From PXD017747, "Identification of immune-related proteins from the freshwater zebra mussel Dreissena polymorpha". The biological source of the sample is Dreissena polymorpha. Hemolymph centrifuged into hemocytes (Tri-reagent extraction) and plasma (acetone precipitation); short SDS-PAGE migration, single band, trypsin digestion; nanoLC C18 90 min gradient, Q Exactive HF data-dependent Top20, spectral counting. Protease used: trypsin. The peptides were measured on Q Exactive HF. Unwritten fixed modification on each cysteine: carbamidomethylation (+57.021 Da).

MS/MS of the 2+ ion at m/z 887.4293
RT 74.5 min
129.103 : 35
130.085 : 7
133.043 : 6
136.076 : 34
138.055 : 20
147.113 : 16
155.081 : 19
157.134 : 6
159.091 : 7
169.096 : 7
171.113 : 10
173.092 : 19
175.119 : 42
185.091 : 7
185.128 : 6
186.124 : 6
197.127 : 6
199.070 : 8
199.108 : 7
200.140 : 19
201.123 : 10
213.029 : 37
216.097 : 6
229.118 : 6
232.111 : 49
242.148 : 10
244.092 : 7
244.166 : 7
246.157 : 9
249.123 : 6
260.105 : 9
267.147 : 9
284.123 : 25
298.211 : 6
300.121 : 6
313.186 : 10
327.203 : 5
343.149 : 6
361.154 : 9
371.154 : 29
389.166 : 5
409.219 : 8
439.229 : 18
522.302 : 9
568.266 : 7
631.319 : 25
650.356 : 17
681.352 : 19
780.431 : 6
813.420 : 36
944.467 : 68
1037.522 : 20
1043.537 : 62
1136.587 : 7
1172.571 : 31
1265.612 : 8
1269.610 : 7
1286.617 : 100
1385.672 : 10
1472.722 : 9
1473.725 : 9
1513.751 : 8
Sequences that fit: {"ATESVNEVMYQIYAR": "very strong, 99%"}
Modified residues: none | Calculated mass: 1772.8403 Da | Error: +2.1 ppm | Intensity explained: 57% | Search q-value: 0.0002 | Source protein: Uncharacterized protein (DPMN_036581, A0A9D4RNZ0) | Species: Dreissena polymorpha | Order not fixed by the main ion series: A1-T2
Interpreted peaks: 1286.617 -> y_10 | 944.467 -> y_7 | 1043.537 -> y_8 | 175.119 -> y_1 | 813.420 -> y_6 | 136.076 -> imm(Y) | 1172.571 -> y_9 | 371.154 -> b_4-H2O | 284.123 -> b_3-H2O | 173.092 -> b_2 | 155.081 -> b_2-H2O | 650.356 -> y_5 | 1385.672 -> y_11 | 201.123 -> int EV-CO | 242.148 -> int QI | 522.302 -> y_4 | 1473.725 -> y_12 iso1 | 1472.722 -> y_12 | 246.157 -> y_2 | 409.219 -> y_3 | 244.092 -> int NE | 1269.610 -> y_10-NH3 | 229.118 -> int EV | 216.097 -> int NE-CO | 389.166 -> b_4